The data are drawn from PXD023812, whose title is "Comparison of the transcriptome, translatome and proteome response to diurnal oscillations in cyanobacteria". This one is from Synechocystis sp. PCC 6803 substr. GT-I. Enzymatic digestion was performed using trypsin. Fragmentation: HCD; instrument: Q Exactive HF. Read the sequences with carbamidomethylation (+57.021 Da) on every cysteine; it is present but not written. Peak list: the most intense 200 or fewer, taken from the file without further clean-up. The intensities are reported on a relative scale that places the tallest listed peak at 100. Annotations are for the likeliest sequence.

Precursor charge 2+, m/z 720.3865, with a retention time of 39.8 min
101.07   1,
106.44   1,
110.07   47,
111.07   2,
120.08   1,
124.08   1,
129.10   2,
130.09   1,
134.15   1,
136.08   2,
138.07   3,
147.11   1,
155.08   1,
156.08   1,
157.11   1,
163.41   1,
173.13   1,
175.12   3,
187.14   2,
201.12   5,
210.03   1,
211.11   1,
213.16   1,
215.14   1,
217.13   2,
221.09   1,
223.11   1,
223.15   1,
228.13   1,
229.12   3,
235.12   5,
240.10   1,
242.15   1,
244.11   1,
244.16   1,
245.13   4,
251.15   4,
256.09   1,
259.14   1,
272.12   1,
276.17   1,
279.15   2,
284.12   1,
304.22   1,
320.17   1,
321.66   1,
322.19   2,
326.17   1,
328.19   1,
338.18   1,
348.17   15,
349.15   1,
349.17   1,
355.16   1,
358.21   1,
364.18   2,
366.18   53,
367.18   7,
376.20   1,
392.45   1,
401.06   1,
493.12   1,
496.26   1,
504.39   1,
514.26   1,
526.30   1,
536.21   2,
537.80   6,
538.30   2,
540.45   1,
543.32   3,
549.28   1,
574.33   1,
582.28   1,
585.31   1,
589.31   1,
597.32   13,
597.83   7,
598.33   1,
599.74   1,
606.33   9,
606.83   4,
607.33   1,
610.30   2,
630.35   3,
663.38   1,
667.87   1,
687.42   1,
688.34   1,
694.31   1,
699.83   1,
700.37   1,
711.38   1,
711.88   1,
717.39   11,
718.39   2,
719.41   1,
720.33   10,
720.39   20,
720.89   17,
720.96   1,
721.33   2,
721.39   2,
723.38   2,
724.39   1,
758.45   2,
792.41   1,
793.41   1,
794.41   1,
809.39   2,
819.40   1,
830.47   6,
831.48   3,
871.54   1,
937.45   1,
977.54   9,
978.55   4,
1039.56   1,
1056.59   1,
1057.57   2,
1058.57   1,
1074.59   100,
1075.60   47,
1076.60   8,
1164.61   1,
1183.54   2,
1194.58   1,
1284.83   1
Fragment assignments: 110.07: imm(H), 111.07: imm(H) M+1, 120.08: imm(F), 157.11: y1-H2O, 175.12: y1, 201.12: a2, 211.11: b2-H2O, 217.13: internal PF-CO, 223.15: internal LH-CO, 229.12: b2, 235.12: internal HP, 245.13: internal PF, 251.15: internal LH, 259.14: y2-NH3, 272.12: internal SSP, 276.17: y2, 338.18: a3, 348.17: b3-H2O, 349.17: b3-H2O M+1, 358.21: y3-NH3, 366.18: b3, 367.18: b3 M+1, 526.30: y5-NH3, 537.80: y10++, 538.30: y10++ M+1, 543.32: y5, 597.32: y11-H2O++, 597.83: y11-H2O++ M+1, 598.33: y11-H2O++ M+2, 606.33: y11++, 606.83: y11++ M+1, 607.33: y11++ M+2, 610.30: b5, 630.35: y6, 700.37: y7-NH3, 711.38: p-H2O++, 711.88: p-H2O++ M+1, 717.39: y7, 718.39: y7 M+1, 720.39: p++, 720.89: p++ M+1, 721.39: p++ M+2, 723.38: b6, 724.39: b6 M+1, 830.47: y8, 831.48: y8 M+1, 977.54: y9, 978.55: y9 M+1, 1057.57: y10-NH3, 1058.57: y10-NH3 M+1, 1074.59: y10, 1075.60: y10 M+1, 1076.60: y10 M+2, 1164.61: b11
Likeliest peptide: DLHPFISSPAVTR [secure, 99%]
Molecular formula: C65H102N18O19; Precursor error: +1.1 ppm; Matched intensity: 87%; Bond coverage: 9 of 12; Measured neutral mass: 1438.758 Da; Residues whose order the peaks leave open: D1-L2, P9-V11